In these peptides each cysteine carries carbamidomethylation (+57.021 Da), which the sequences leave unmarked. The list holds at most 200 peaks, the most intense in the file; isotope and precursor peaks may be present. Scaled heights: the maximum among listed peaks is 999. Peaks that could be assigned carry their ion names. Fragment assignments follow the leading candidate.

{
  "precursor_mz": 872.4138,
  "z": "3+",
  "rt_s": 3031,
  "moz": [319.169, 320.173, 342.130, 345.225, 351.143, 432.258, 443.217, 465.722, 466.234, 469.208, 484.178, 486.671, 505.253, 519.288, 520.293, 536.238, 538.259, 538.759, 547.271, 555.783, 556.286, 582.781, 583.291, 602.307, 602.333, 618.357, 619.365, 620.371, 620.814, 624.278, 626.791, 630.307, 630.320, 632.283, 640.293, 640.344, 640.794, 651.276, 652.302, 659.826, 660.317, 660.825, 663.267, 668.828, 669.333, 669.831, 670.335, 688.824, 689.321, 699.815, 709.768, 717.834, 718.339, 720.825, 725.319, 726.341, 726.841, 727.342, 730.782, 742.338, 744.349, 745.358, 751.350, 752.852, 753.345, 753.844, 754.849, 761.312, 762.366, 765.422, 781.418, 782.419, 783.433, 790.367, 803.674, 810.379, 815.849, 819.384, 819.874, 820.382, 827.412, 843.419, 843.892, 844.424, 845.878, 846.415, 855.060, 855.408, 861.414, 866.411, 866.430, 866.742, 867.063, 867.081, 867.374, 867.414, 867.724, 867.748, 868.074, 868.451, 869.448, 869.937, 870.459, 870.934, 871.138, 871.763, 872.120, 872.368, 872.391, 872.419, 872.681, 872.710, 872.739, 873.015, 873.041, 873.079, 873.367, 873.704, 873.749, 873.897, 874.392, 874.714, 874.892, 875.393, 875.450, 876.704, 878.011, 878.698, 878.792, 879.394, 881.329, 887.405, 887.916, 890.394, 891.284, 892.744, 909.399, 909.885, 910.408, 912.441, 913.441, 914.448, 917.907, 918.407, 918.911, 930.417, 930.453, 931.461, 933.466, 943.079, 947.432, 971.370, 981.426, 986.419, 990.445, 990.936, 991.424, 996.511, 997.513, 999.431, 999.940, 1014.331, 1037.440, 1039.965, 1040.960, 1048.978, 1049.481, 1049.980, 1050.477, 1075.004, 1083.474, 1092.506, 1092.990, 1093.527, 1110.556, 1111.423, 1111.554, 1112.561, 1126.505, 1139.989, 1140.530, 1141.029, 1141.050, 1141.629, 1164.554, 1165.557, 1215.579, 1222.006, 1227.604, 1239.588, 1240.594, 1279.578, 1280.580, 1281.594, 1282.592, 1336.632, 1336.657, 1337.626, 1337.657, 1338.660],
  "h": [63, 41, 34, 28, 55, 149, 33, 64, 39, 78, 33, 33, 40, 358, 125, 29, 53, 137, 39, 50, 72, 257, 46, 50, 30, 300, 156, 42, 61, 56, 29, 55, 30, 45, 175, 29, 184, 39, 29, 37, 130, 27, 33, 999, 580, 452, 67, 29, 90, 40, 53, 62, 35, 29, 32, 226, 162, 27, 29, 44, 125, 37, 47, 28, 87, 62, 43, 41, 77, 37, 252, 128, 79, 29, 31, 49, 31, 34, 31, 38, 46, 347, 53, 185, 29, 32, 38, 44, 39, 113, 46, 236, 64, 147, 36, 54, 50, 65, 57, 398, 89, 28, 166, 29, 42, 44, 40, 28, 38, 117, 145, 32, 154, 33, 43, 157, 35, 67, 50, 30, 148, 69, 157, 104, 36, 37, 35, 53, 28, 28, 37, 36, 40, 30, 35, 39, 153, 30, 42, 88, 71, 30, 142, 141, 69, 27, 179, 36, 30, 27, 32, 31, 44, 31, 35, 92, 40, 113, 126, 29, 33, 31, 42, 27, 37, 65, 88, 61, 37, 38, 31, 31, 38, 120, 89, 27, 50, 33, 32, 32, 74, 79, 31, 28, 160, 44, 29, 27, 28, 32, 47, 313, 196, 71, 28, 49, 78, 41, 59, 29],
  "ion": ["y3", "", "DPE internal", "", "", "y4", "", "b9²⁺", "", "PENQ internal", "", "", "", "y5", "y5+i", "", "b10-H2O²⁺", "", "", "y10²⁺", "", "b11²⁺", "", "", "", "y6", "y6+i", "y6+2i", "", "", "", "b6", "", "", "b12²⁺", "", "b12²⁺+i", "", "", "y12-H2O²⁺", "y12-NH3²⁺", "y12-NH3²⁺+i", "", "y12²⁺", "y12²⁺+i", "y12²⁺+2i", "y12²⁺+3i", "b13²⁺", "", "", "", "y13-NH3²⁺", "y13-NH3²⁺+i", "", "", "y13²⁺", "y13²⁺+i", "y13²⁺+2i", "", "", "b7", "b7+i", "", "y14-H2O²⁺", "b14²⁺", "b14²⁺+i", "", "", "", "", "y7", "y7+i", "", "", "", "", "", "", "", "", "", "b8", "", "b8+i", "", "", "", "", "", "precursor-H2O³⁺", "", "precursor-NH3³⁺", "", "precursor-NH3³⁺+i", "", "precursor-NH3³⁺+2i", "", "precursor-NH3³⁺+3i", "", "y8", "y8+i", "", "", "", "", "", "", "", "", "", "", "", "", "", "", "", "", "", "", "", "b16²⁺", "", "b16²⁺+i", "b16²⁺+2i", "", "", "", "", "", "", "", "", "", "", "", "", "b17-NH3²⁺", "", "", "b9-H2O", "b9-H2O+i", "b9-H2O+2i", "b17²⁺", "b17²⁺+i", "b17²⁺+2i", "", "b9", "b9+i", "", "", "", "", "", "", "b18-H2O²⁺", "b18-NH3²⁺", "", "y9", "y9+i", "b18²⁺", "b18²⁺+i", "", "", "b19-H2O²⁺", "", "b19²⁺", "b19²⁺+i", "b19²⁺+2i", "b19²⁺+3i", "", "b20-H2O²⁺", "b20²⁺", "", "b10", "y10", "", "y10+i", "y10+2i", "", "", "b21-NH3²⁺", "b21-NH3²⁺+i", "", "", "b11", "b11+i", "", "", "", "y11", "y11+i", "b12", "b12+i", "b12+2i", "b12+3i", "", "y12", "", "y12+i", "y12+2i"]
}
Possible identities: {"KGSEEVNVSYADPENQSYVSISGR": "99%"}
Modifications: none; Molecular formula: C110H171N31O43; Error: +1.9 ppm; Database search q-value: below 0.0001; Neutral mass: 2614.220 Da; Residues the ladder does not order: K1-V6, S22-R24

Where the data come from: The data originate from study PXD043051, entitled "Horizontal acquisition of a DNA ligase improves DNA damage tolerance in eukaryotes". Taxonomy: Adineta vaga. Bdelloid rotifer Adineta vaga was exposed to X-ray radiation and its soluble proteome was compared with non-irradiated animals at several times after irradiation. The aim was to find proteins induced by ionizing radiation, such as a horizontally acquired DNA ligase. Proteins were digested with trypsin. Tandem mass spectra were obtained on timsTOF Pro.